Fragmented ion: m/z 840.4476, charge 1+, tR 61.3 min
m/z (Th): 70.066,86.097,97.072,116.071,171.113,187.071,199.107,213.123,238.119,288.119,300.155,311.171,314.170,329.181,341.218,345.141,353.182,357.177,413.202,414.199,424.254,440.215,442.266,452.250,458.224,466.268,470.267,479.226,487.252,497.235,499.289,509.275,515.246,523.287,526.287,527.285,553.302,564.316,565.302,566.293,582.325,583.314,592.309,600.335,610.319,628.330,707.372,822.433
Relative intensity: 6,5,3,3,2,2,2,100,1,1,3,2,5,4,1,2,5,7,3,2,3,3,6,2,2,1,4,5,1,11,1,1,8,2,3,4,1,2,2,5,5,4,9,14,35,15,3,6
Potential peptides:
- GEIGIGTPP - 50%
- GEIGLGTPP - 50%
Peak identities for the first candidate: [(70.066, "immonium P"), (86.097, "immonium L/I"), (116.071, "y1"), (171.113, "int(IG)"), (187.071, "b2"), (199.107, "int(TP)"), (213.123, "y2"), (300.155, "b3"), (314.170, "y3"), (329.181, "a4"), (341.218, "int(IGIG)"), (353.182, "y4-H2O"), (357.177, "b4"), (452.250, "b5-H2O"), (466.268, "y5-H2O"), (499.289, "a6"), (509.275, "b6-H2O"), (523.287, "y6-H2O"), (527.285, "b6"), (600.335, "a7"), (610.319, "b7-H2O"), (628.330, "b7"), (707.372, "b8-H2O"), (822.433, "precursor-H2O")]

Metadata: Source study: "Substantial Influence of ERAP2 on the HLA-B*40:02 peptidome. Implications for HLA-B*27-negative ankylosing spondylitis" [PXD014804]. Organism(s): Homo sapiens. Sample conditions: strain: HMy2.C1R transfected with HLA-B*40:02; material: B lymphoblastoid cells; extract: HLA class I-bound peptides (W6/32 immunoaffinity, acid elution). These are peptides measured without any protease digest. Spectra were recorded on Q Exactive using HCD fragmentation.